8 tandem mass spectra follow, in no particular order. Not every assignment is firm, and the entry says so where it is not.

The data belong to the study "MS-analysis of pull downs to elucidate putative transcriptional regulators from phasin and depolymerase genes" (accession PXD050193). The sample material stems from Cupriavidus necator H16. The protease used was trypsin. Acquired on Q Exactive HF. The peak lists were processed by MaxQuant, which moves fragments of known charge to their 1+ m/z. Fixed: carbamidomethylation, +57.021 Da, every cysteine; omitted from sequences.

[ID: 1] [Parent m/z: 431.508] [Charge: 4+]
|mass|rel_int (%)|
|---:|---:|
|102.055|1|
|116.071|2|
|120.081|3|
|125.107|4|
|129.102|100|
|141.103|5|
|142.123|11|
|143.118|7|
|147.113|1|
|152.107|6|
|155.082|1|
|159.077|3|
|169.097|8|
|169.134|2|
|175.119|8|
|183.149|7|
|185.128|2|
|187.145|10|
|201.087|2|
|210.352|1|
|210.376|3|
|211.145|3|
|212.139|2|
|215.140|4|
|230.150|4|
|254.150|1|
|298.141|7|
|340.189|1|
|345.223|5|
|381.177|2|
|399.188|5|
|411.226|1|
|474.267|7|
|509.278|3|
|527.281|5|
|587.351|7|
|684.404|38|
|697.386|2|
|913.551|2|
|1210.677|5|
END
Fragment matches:
* 175.119 = y1
* 345.223 = y3
* 474.267 = y4
* 587.351 = y5
* 684.404 = y6
* 913.551 = y8
* 1210.677 = y11
* 215.140 = b2
* 254.150 = b3-H2O
* 187.145 = a2
* 298.141 = int PAE
* 340.189 = int PLE
* 399.188 = int PAET
* 411.226 = int PLEA
* 527.281 = int PAETK
* 102.055 = imm. E
ID: LTGIKPAETKPLEAVR
Est. probability: 99%
Formula: C77H135N21O23
Order taken from the database: L1-T2, G3-K5, P6-E8, T9-K10, A14-V15

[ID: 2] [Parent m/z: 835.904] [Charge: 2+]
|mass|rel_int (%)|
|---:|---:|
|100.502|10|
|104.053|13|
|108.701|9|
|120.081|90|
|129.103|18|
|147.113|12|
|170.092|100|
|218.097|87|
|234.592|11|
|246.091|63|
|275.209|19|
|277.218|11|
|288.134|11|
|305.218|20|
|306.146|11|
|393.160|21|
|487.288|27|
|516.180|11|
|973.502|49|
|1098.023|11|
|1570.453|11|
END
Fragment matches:
* 147.113 = y1
* 275.209 = y2
* 487.288 = y4
* 246.091 = b2
* 393.160 = b3
* 129.103 = y1-H2O
* 218.097 = a2
* 288.134 = int FGT-H2O
* 306.146 = int FGT
* 104.053 = imm. M
* 120.081 = imm. F
ID: NMFGTFPFNQPDKK
Est. probability: 90%
Formula: C77H111N19O21S
Order taken from the database: N1-M2, G4-Q10, P11-D12

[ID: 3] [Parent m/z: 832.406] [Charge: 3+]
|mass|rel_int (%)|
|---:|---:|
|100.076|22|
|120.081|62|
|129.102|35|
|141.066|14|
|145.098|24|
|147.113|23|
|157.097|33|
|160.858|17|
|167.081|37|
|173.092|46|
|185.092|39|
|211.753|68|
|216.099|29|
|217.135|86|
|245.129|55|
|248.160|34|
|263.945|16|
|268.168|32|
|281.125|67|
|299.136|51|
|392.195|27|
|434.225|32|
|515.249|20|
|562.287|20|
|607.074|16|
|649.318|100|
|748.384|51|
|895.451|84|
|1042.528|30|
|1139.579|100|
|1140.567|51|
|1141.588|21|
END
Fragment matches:
* 147.113 = y1
* 248.160 = y2
* 434.225 = y4
* 562.287 = y5
* 649.318 = y6
* 748.384 = y7
* 895.451 = y8
* 1042.528 = y9
* 1139.579 = y10
* 173.092 = b2
* 515.249 = b5
* 129.102 = y1-H2O
* 268.168 = b3-H2O
* 145.098 = a2
* 157.097 = int PS-CO
* 167.081 = int PS-H2O
* 185.092 = int PS
* 216.099 = int NT
* 217.135 = int PF-CO
* 245.129 = int PF
* 281.125 = int NPS-H2O
* 299.136 = int NPS
* 392.195 = int PFF
* 120.081 = imm. F
ID: ATLDNINTTNPSNPFFVSQGETK
Est. probability: 99%
Formula: C108H167N29O39
Order taken from the database: A1-T2, L3-N5, I6-N13, G20-E21

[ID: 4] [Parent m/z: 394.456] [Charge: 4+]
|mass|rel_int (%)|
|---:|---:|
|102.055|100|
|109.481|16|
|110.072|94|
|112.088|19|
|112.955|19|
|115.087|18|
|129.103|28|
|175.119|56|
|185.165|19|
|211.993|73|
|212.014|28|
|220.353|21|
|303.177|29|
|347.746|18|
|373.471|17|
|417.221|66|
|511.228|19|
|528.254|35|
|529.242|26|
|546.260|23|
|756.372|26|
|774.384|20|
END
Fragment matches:
* 175.119 = y1
* 303.177 = y2
* 417.221 = y3
* 546.260 = y4
* 774.384 = b7
* 528.254 = y4-H2O
* 756.372 = b7-H2O
* 185.165 = a2
* 102.055 = imm. E
* 110.072 = imm. H
* 112.088 = imm. R-NH3
ID: VLHHADTLAAENQR
Est. probability: 90%
Formula: C66H107N23O22
Order taken from the database: V1-T7, L8-A10

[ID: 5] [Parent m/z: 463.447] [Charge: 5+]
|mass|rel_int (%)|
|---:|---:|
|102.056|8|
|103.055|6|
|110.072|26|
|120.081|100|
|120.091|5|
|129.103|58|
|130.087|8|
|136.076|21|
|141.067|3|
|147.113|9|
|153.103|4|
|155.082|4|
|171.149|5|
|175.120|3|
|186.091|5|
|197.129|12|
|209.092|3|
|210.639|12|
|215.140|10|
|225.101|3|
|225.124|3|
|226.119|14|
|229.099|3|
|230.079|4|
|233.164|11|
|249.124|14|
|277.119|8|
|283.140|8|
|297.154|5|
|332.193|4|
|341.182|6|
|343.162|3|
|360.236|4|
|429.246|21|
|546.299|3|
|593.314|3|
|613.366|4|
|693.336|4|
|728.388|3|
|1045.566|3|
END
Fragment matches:
* 147.113 = y1
* 332.193 = y3
* 429.246 = y4
* 1045.566 = y9
* 129.103 = y1-H2O
* 130.087 = y1-NH3
* 233.164 = a2
* 155.082 = int PG
* 229.099 = int PM
* 249.124 = int FE-CO
* 277.119 = int FE
* 283.140 = int PGQ
* 341.182 = int PDK
* 102.056 = imm. E
* 110.072 = imm. H
* 120.081 = imm. F
* 136.076 = imm. Y
ID: IFEANKPMLSHPDKIYPGQK
Est. probability: 60%

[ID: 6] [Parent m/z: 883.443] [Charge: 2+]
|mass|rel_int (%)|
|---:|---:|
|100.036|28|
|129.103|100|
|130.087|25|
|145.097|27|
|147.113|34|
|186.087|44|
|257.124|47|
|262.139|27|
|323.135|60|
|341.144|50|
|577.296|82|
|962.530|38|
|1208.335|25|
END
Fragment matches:
* 147.113 = y1
* 262.139 = y2
* 577.296 = y5
* 962.530 = y9
* 186.087 = b2
* 257.124 = b3
* 129.103 = y1-H2O
* 130.087 = y1-NH3
* 341.144 = b4-NH3
ID: QGATLDSMSGLKPAFDK
Est. probability: 90%
Formula: C76H124N20O26S
Order taken from the database: Q1-G2, T4-M8, S9-K12, P13-F15

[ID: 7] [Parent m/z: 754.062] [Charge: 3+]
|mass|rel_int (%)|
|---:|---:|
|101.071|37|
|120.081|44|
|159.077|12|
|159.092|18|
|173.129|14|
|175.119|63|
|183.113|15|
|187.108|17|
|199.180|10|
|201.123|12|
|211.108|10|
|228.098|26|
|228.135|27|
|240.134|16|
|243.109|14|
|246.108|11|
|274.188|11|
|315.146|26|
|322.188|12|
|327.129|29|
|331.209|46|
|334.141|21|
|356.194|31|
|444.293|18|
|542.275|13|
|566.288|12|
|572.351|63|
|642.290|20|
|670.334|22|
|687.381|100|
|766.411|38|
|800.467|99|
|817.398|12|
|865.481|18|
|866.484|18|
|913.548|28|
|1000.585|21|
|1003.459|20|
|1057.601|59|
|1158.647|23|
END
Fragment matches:
* 175.119 = y1
* 274.188 = y2
* 331.209 = y3
* 444.293 = y4
* 572.351 = y5
* 687.381 = y6
* 800.467 = y7
* 913.548 = y8
* 1000.585 = y9
* 1057.601 = y10
* 1158.647 = y11
* 228.135 = b2
* 356.194 = b3
* 542.275 = b4
* 670.334 = b5
* 817.398 = b6
* 1003.459 = b8
* 211.108 = b2-NH3
* 159.077 = int TG
* 173.129 = int VT-CO
* 183.113 = int VT-H2O
* 201.123 = int VT
* 228.098 = int TGS-H2O
* 243.109 = int NQ
* 246.108 = int TGS
* 315.146 = int QW
* 334.141 = int FAD
* 101.071 = imm. Q
* 120.081 = imm. F
* 159.092 = imm. W
ID: LNQWQFADVTGSLIDQLGVR
Est. probability: 99%
Formula: C101H158N28O31
Order taken from the database: L1-N2, A7-D8

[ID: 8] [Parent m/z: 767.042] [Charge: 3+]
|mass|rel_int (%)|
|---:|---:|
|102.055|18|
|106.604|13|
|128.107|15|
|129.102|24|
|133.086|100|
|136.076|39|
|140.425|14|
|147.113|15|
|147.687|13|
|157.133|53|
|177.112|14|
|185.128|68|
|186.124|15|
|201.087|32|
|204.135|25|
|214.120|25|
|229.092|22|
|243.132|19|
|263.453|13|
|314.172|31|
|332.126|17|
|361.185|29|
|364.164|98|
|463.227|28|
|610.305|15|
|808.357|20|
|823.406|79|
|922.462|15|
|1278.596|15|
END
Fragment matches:
* 147.113 = y1
* 204.135 = y2
* 364.164 = y3
* 463.227 = y4
* 610.305 = y5
* 823.406 = y7
* 185.128 = b2
* 314.172 = b3
* 808.357 = b7
* 129.102 = y1-H2O
* 186.124 = y2-H2O
* 157.133 = a2
* 201.087 = int AE
* 214.120 = int NV
* 229.092 = int NN
* 243.132 = int LE
* 332.126 = int AEM
* 361.185 = int VNF
* 102.055 = imm. E
* 136.076 = imm. Y
ID: LAEMEAYVLENNVVNFVCGK
Est. probability: 90%
Formula: C101H159N25O32S2
Order taken from the database: L1-A2, M4-Y7, V8-V13, V14-N15